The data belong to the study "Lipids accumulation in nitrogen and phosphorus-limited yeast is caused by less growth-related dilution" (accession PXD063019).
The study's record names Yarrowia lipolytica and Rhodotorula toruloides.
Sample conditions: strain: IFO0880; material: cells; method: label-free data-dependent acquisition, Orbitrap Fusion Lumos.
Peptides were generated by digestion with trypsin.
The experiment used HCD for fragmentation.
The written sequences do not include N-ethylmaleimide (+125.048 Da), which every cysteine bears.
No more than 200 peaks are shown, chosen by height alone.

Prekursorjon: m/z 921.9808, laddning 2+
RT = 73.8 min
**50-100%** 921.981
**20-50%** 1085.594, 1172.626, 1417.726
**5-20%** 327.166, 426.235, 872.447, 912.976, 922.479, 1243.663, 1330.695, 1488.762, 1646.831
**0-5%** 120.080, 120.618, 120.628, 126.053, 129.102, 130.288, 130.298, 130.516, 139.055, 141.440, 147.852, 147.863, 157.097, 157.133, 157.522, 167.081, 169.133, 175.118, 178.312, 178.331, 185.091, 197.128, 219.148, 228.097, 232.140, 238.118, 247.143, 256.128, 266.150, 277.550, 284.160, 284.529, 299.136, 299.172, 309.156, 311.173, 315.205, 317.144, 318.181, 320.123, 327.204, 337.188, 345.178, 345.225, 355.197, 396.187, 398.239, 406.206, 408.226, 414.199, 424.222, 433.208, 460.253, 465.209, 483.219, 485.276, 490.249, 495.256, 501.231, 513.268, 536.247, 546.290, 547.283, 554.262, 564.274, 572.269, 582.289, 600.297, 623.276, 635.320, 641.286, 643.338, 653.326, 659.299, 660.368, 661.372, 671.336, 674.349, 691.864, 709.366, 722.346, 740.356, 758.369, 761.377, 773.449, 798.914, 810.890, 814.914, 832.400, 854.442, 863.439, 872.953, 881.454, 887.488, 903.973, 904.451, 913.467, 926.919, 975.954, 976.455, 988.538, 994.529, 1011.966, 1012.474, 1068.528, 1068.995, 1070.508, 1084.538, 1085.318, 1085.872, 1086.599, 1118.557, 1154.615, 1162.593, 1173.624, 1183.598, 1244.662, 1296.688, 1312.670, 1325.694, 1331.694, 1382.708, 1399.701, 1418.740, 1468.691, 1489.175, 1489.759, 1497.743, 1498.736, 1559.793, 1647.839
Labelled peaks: 175.118 (y1), 232.140 (y2), 345.225 (y3), 460.253 (y4), 547.283 (y5), 660.368 (y6), 773.449 (y7), 887.488 (y8), 988.538 (y9), 1085.594 (y10), 1172.626 (y11), 1243.663 (y12), 1330.695 (y13), 1417.726 (y14), 709.366 (y14^2+), 1488.762 (y15), 1559.793 (y16), 1646.831 (y17), 872.447 (y18^2+), 197.128 (b2), 284.160 (b3), 355.197 (b4), 426.235 (b5), 513.268 (b6), 600.297 (b7), 671.336 (b8), 758.369 (b9), 1070.508 (b12), 1183.598 (b13), 1296.688 (b14), 1498.736 (b16), 643.338 (y6-NH3), 1154.615 (y11-H2O), 814.914 (y17-H2O^2+), 863.439 (y18-H2O^2+), 266.150 (b3-H2O), 337.188 (b4-H2O), 408.226 (b5-H2O), 495.256 (b6-H2O), 582.289 (b7-H2O), 653.326 (b8-H2O), 740.356 (b9-H2O), 169.133 (a2), 327.204 (a4), 398.239 (a5), 912.976 (precursor-H2O^2+), 921.981 (precursor^2+), 157.097 (internal PS-CO), 167.081 (internal PS-H2O), 185.091 (internal PS), 238.118 (internal PSA-H2O), 256.128 (internal PSA), 317.144 (internal SAAS), 327.166 (internal PSAA), 414.199 (internal PSAAS), 501.231 (internal PSAASS), 661.372 (y6 13C), 872.953 (y18^2+ 13C), 922.479 (precursor^2+ 13C), 1086.599 (y10 13C), 1173.624 (y11 13C), 1244.662 (y12 13C), 1331.694 (y13 13C), 1418.740 (y14 13C), 1489.759 (y15 13C), 1647.839 (y17 13C)
What it could be:
1. VPSAASSASPTNILSDLGR (very high, 99%)
Mods: none; Chemical formula: C77H131N23O29; Precursor mass error: -0.7 ppm; Backbone bonds with an ion: 18 of 18; Order not fixed by the main ion series: none